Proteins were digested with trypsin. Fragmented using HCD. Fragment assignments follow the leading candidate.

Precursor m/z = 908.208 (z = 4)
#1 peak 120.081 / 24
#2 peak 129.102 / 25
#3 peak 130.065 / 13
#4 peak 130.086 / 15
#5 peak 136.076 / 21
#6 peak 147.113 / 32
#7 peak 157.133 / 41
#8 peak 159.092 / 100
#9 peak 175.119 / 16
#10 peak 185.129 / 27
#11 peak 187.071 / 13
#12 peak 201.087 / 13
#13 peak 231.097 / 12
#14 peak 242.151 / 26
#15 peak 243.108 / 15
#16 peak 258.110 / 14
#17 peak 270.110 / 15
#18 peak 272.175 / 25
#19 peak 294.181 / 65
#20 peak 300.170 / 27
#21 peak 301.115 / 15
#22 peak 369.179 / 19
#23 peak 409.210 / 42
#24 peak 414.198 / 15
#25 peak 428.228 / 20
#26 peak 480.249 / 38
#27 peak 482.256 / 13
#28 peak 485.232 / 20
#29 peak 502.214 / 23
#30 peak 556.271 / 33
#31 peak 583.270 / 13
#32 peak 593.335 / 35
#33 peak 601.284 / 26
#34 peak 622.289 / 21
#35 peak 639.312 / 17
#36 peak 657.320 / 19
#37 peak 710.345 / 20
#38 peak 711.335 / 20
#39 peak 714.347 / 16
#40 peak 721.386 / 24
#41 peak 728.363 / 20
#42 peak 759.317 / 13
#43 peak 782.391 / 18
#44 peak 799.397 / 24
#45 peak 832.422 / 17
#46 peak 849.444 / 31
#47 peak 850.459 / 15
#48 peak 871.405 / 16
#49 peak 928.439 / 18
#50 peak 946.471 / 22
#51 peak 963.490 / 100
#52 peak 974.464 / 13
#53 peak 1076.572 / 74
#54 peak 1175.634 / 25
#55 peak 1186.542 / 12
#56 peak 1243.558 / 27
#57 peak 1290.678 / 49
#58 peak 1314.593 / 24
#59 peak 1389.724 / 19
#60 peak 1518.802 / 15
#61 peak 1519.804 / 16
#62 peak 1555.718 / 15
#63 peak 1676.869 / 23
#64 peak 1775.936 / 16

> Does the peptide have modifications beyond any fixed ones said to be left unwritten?
No, there is none to report.

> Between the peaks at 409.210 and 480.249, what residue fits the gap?
The gap comes to 71.039. The residue that fits is alanine (A), residue mass 71.037.

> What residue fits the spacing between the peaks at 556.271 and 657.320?
A residue mass of 101.048, that of threonine (T), matches the observed gap of 101.049.

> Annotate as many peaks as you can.
imm. F = 120.08, y1-18 = 129.10, y1-17 = 130.09, y1 = 147.11, a2 = 157.13, imm. W = 159.09, b2 = 185.13, int(DA) = 187.07, int(AE) = 201.09, int(TE) = 231.10, int(LQ) = 242.15, int(NQ) = 243.11, int(DAA) = 258.11, int(WI-28) = 272.18, y2 = 294.18, int(WI) = 300.17, int(NDA) = 301.12, y3 = 409.21, b4 = 414.20, int(LQW) = 428.23, y4 = 480.25, y8^2 = 482.26, b5 = 485.23, b6 = 556.27, y5 = 593.34, b7-18 = 639.31, b7 = 657.32, b8-18 = 710.35, b8-17 = 711.34, y6 = 721.39, b8 = 728.36, b9 = 799.40, y7-17 = 832.42, y7 = 849.44, b10 = 928.44, y8-17 = 946.47, y8 = 963.49, y9 = 1076.57, y10 = 1175.63, b13 = 1243.56, y11 = 1290.68, b14 = 1314.59, y12 = 1389.72, y13 = 1518.80, y13+i = 1519.80, b16 = 1555.72, y15 = 1676.87, y16 = 1775.94

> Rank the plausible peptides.
ALNDAATAAEEGEALQWIVGTEVDVINQQLADFK - firm

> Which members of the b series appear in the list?
b2, b4, b5, b6, b7, b8, b9, b10, b13, b14 and b16.

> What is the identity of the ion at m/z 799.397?
m/z 799.397, ion b9, the first 9 residues (ALNDAATAA), charge 1+.

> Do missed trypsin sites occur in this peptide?
No missed cleavages.

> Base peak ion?
The peak at m/z 159.092 comes from imm. W, that is, the immonium ion of tryptophan.